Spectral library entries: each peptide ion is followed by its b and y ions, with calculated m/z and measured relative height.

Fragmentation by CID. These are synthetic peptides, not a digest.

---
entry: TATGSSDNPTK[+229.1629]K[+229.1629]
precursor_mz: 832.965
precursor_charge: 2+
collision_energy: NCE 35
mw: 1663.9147
peak_list:
  - {mz: 376.276, relInt: 0.600, label: "y1+"}
  - {mz: 620.252, relInt: 0.200, label: "b7+"}
  - {mz: 624.372, relInt: 0.400, label: "y7++"}
  - {mz: 667.888, relInt: 0.267, label: "y8++"}
  - {mz: 696.398, relInt: 0.667, label: "y9++"}
  - {mz: 733.534, relInt: 0.267, label: "y2+"}
  - {mz: 734.295, relInt: 0.200, label: "b8+"}
  - {mz: 746.922, relInt: 1.000, label: "y10++"}
  - {mz: 782.441, relInt: 0.200, label: "y11++"}
  - {mz: 931.634, relInt: 0.534, label: "y4+"}
  - {mz: 932.396, relInt: 0.267, label: "b10+"}
  - {mz: 1045.677, relInt: 0.534, label: "y5+"}
  - {mz: 1160.704, relInt: 0.133, label: "y6+"}
  - {mz: 1247.736, relInt: 0.067, label: "y7+"}
  - {mz: 1289.653, relInt: 0.333, label: "b11+"}
  - {mz: 1391.789, relInt: 0.067, label: "y9+"}

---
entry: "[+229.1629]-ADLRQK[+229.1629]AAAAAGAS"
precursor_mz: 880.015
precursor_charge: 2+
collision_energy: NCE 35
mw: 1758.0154
peak_list:
  - {mz: 301.207, relInt: 0.020, label: "b1+"}
  - {mz: 416.234, relInt: 0.170, label: "b2+"}
  - {mz: 529.318, relInt: 0.020, label: "b3+"}
  - {mz: 621.390, relInt: 0.100, label: "b7++"}
  - {mz: 656.909, relInt: 0.160, label: "b8++"}
  - {mz: 672.401, relInt: 1.000, label: "y12++"}
  - {mz: 685.419, relInt: 0.050, label: "b4+"}
  - {mz: 692.427, relInt: 0.380, label: "b9++"}
  - {mz: 727.946, relInt: 0.610, label: "b10++"}
  - {mz: 729.915, relInt: 0.050, label: "y13++"}
  - {mz: 763.464, relInt: 0.490, label: "b11++"}
  - {mz: 791.975, relInt: 0.870, label: "b12++"}
  - {mz: 813.478, relInt: 0.150, label: "b5+"}
  - {mz: 827.494, relInt: 0.890, label: "b13++"}
  - {mz: 946.552, relInt: 0.020, label: "y9+"}
  - {mz: 1074.610, relInt: 0.020, label: "y10+"}
  - {mz: 1170.736, relInt: 0.020, label: "b6+"}
  - {mz: 1230.712, relInt: 0.020, label: "y11+"}
  - {mz: 1241.773, relInt: 0.020, label: "b7+"}
  - {mz: 1312.810, relInt: 0.020, label: "b8+"}
  - {mz: 1343.796, relInt: 0.190, label: "y12+"}
  - {mz: 1383.847, relInt: 0.020, label: "b9+"}
  - {mz: 1454.884, relInt: 0.010, label: "b10+"}
  - {mz: 1458.823, relInt: 0.020, label: "y13+"}

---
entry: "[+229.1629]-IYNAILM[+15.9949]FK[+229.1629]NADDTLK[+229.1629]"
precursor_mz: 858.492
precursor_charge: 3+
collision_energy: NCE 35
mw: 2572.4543
peak_list:
  - {mz: 343.254, relInt: 0.278, label: "b1+"}
  - {mz: 376.276, relInt: 0.315, label: "y1+"}
  - {mz: 489.360, relInt: 0.130, label: "y2+"}
  - {mz: 506.318, relInt: 0.111, label: "b2+"}
  - {mz: 590.407, relInt: 1.000, label: "y3+"}
  - {mz: 620.361, relInt: 0.167, label: "b3+"}
  - {mz: 681.903, relInt: 0.130, label: "y8++"}
  - {mz: 691.398, relInt: 0.296, label: "b4+"}
  - {mz: 705.434, relInt: 0.926, label: "y4+"}
  - {mz: 755.438, relInt: 0.333, label: "y9++"}
  - {mz: 784.967, relInt: 0.333, label: "b9++"}
  - {mz: 804.482, relInt: 0.352, label: "b5+"}
  - {mz: 820.461, relInt: 0.204, label: "y5+"}
  - {mz: 828.955, relInt: 0.093, label: "y10++"}
  - {mz: 841.989, relInt: 0.204, label: "b10++"}
  - {mz: 877.507, relInt: 0.093, label: "b11++"}
  - {mz: 885.497, relInt: 0.167, label: "y11++"}
  - {mz: 891.498, relInt: 0.148, label: "y6+"}
  - {mz: 917.566, relInt: 0.222, label: "b6+"}
  - {mz: 935.021, relInt: 0.889, label: "b12++"}
  - {mz: 942.039, relInt: 0.111, label: "y12++"}
  - {mz: 977.558, relInt: 0.074, label: "y13++"}
  - {mz: 992.534, relInt: 0.963, label: "b13++"}
  - {mz: 1005.541, relInt: 0.296, label: "y7+"}
  - {mz: 1034.579, relInt: 0.167, label: "y14++"}
  - {mz: 1064.601, relInt: 0.093, label: "b7+"}
  - {mz: 1099.600, relInt: 0.093, label: "b15++"}
  - {mz: 1116.111, relInt: 0.463, label: "y15++"}
  - {mz: 1211.670, relInt: 0.259, label: "b8+"}
  - {mz: 1362.799, relInt: 0.037, label: "y8+"}
  - {mz: 1509.868, relInt: 0.019, label: "y9+"}

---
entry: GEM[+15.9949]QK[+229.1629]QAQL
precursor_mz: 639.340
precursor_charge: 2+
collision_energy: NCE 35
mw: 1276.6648
peak_list:
  - {mz: 260.160, relInt: 0.040, label: "y2+"}
  - {mz: 331.198, relInt: 0.050, label: "y3+"}
  - {mz: 334.107, relInt: 0.010, label: "b3+"}
  - {mz: 410.215, relInt: 0.010, label: "b5++"}
  - {mz: 459.256, relInt: 0.070, label: "y4+"}
  - {mz: 472.790, relInt: 0.010, label: "y6++"}
  - {mz: 474.245, relInt: 0.040, label: "b6++"}
  - {mz: 509.763, relInt: 0.130, label: "b7++"}
  - {mz: 546.308, relInt: 0.150, label: "y7++"}
  - {mz: 573.792, relInt: 1.000, label: "b8++"}
  - {mz: 610.829, relInt: 0.050, label: "y8++"}
  - {mz: 816.514, relInt: 0.040, label: "y5+"}
  - {mz: 819.423, relInt: 0.140, label: "b5+"}
  - {mz: 944.573, relInt: 0.030, label: "y6+"}
  - {mz: 947.482, relInt: 0.160, label: "b6+"}
  - {mz: 1018.519, relInt: 0.240, label: "b7+"}

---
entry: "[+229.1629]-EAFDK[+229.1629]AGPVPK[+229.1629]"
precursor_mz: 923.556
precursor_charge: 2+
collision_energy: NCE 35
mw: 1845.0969
peak_list:
  - {mz: 359.213, relInt: 0.050, label: "b1+"}
  - {mz: 376.276, relInt: 0.070, label: "y1+"}
  - {mz: 430.250, relInt: 0.050, label: "b2+"}
  - {mz: 473.328, relInt: 1.000, label: "y2+"}
  - {mz: 560.824, relInt: 0.030, label: "b6++"}
  - {mz: 572.397, relInt: 0.010, label: "y3+"}
  - {mz: 577.318, relInt: 0.500, label: "b3+"}
  - {mz: 589.335, relInt: 0.050, label: "b7++"}
  - {mz: 635.400, relInt: 0.020, label: "y8++"}
  - {mz: 637.861, relInt: 0.060, label: "b8++"}
  - {mz: 669.450, relInt: 0.090, label: "y4+"}
  - {mz: 687.395, relInt: 0.180, label: "b9++"}
  - {mz: 692.345, relInt: 0.550, label: "b4+"}
  - {mz: 708.934, relInt: 0.040, label: "y9++"}
  - {mz: 726.471, relInt: 0.240, label: "y5+"}
  - {mz: 735.922, relInt: 0.030, label: "b10++"}
  - {mz: 744.453, relInt: 0.270, label: "y10++"}
  - {mz: 797.508, relInt: 0.130, label: "y6+"}
  - {mz: 1049.603, relInt: 0.160, label: "b5+"}
  - {mz: 1120.640, relInt: 0.270, label: "b6+"}
  - {mz: 1154.766, relInt: 0.440, label: "y7+"}
  - {mz: 1177.662, relInt: 0.150, label: "b7+"}
  - {mz: 1269.793, relInt: 0.050, label: "y8+"}
  - {mz: 1274.714, relInt: 0.040, label: "b8+"}
  - {mz: 1373.783, relInt: 0.710, label: "b9+"}
  - {mz: 1416.861, relInt: 0.030, label: "y9+"}
  - {mz: 1470.836, relInt: 0.020, label: "b10+"}
  - {mz: 1487.899, relInt: 0.050, label: "y10+"}

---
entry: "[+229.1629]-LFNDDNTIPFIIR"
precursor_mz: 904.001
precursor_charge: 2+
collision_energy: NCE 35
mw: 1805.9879
peak_list:
  - {mz: 288.203, relInt: 0.020, label: "y2+"}
  - {mz: 343.254, relInt: 0.190, label: "b1+"}
  - {mz: 401.287, relInt: 0.030, label: "y3+"}
  - {mz: 490.323, relInt: 0.140, label: "b2+"}
  - {mz: 548.355, relInt: 0.020, label: "y4+"}
  - {mz: 604.366, relInt: 0.120, label: "b3+"}
  - {mz: 645.408, relInt: 0.820, label: "y5+"}
  - {mz: 719.393, relInt: 0.750, label: "b4+"}
  - {mz: 758.492, relInt: 0.110, label: "y6+"}
  - {mz: 834.419, relInt: 0.890, label: "b5+"}
  - {mz: 859.540, relInt: 0.100, label: "y7+"}
  - {mz: 948.462, relInt: 0.110, label: "b6+"}
  - {mz: 973.583, relInt: 1.000, label: "y8+"}
  - {mz: 1049.510, relInt: 0.290, label: "b7+"}
  - {mz: 1088.610, relInt: 0.670, label: "y9+"}
  - {mz: 1162.594, relInt: 0.630, label: "b8+"}
  - {mz: 1203.637, relInt: 0.110, label: "y10+"}
  - {mz: 1259.647, relInt: 0.010, label: "b9+"}
  - {mz: 1317.680, relInt: 0.200, label: "y11+"}
  - {mz: 1406.715, relInt: 0.060, label: "b10+"}
  - {mz: 1464.748, relInt: 0.350, label: "y12+"}
  - {mz: 1519.799, relInt: 0.070, label: "b11+"}
  - {mz: 1632.883, relInt: 0.140, label: "b12+"}